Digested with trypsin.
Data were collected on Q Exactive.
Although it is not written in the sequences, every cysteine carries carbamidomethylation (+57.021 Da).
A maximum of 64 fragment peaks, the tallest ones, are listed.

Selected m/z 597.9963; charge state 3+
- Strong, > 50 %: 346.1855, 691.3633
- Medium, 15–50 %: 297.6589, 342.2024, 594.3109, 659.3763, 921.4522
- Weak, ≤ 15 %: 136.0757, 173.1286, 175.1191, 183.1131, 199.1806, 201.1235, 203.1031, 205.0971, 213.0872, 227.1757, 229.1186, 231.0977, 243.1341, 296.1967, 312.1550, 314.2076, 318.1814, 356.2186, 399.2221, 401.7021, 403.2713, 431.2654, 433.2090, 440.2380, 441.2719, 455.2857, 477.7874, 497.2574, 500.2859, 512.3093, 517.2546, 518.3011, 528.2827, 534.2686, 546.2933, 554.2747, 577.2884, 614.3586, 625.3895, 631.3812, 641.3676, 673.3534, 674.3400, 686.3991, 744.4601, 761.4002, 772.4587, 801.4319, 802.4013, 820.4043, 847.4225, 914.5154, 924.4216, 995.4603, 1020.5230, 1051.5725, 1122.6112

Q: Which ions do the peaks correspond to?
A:
- y7, 691.3633
- y7^2, 346.1855
- y6, 594.3109
- y9, 921.4522
- y6^2, 297.6589
- internal-IID, 342.2024
- b6, 659.3763
- y5, 497.2574
- b5, 546.2933
- y8, 820.4043
- b3, 318.1814
- y10, 1020.5230
- y1, 175.1191
- internal-VT, 201.1235
- b7, 772.4587
- internal-ID, 229.1186
- b2, 205.0971
- internal-VT-H2O, 183.1131
- internal-VT-CO, 173.1286
- internal-II-CO, 199.1806
- internal-II, 227.1757
- y7-NH3, 674.3400
- internal-IIDL, 455.2857
- b5-H2O, 528.2827
- y8-H2O^2, 401.7021
- internal-DLIV, 441.2719
- internal-GIID, 399.2221
- a7, 744.4601
- a6, 631.3812
- b4, 431.2654
- internal-TE-H2O, 213.0872
- internal-TE, 231.0977
- a4, 403.2713
- b6-H2O, 641.3676
- internal-PPGGAH, 517.2546
- y8-H2O, 802.4013
- internal-TE-CO, 203.1031
- internal-IVT-H2O, 296.1967
- internal-IVT, 314.2076
- y6-NH3, 577.2884
- a5, 518.3011
- y4, 440.2380

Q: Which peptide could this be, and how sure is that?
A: FGIIDLIVTEPPGGAHR
Estimated confidence: very strong, 99%

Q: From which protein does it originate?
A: Acetyl-coenzyme A carboxylase carboxyl transferase subunit alpha (accA, A0ABX6EEH4, Methylocystis rosea), residues 258 to 274.

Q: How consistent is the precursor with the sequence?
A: The theoretical value, m/z 597.9966, yields a relative error of -0.5 ppm.

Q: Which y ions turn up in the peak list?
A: y1, y4, y5, y6, y7, y8, y9 and y10.

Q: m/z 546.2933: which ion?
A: The signal at m/z 546.2933 is annotated b5: the first 5 residues (FGIID), charge 1+.